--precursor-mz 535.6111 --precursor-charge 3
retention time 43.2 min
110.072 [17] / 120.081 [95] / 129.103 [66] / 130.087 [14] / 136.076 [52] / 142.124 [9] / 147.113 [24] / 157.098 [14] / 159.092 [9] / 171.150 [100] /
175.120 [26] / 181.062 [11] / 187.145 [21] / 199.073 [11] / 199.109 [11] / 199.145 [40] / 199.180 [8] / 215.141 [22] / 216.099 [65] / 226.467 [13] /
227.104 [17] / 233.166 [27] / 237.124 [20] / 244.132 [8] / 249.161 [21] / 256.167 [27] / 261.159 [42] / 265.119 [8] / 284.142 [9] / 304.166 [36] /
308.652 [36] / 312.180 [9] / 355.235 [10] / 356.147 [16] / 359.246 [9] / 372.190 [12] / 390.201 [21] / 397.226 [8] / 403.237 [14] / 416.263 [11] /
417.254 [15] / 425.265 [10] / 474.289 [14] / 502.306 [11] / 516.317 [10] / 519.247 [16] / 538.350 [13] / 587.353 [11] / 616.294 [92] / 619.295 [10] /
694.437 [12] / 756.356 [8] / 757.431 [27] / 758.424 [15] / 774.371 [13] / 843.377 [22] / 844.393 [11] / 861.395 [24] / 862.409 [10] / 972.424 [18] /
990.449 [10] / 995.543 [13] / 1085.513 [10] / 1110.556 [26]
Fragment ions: y1 +K 147.113, y2 +N 261.159, y3 +E 390.201, y4 +E 519.247, y5 +P 616.294, y5^2+ 308.652, y7 +GT 774.371, y8 +S 861.395, y9 +E 990.449, b2 +VV 199.145, b3 +G 256.167, b4 +V 355.235, b5 +F 502.306, y1-18 129.103, y1-17 130.087, y2-17 244.132, y3-18 372.190, y7-18 756.356, y9-18 972.424, y10-18 1085.513, a2 171.150, int(VG) 157.098, int(TP) 199.109, int(PE) 227.104, int(GVF) 304.166, int(PEE) 356.147, int(VGVF) 403.237, int(GVFL) 417.254, imm. F 120.081
What it could be: {"VVGVFLESGTPEENK": 0.99}
Modifications: none
Calculated mass: 1603.8094 Da
Backbone bonds with an ion: 12 of 14
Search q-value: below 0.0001
Observed mass: 1603.811 Da
Order not fixed by the main ion series: G9-T10

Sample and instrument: Proteolysis was carried out with trypsin. The technique used to fragment the peptides was HCD.